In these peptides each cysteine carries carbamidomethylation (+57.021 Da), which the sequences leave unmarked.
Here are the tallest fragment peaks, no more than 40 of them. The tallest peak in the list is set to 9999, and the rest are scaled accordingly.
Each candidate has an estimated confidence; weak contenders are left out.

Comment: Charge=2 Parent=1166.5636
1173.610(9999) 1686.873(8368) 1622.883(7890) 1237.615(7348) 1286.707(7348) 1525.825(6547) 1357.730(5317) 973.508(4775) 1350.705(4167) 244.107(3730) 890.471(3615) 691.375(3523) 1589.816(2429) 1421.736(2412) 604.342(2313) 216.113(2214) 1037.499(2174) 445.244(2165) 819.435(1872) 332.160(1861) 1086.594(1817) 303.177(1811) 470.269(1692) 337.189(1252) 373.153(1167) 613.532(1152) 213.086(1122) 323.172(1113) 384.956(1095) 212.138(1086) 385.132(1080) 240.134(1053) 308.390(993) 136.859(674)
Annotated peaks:
a2 216.113
internal PAA 240.134
b2 244.107
y2 303.177
internal GPPA 323.172
internal PPAA 337.189
b3 373.153
y5 604.342
y6 691.375
y7 819.435
y8 890.471
y9-CH4SO 973.508
y9 1037.499
y10-CH4SO 1086.594
y11 1237.615
y12-CH4SO 1286.707
y12 1350.705
y13 1421.736
y15-CH4SO 1525.825
y15 1589.816
y16-CH4SO 1622.883
y16 1686.873
First choice: GWETDGPPAALSIM[+15.9949]AQSTSIQR, probability 99%
PTMs: oxidation on M14 | Elemental formula: C99H158N28O35S | Calculated mass: 2331.1165 Da | Explained intensity: 74% | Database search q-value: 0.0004

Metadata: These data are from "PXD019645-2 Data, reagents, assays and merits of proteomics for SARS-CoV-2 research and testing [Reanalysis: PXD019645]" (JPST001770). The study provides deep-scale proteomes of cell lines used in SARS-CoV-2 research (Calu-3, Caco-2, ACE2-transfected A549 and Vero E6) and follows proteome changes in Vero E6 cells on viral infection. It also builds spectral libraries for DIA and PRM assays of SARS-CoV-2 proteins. Proteolytic enzyme: trypsin. Instrument for these spectra: Orbitrap Fusion Lumos.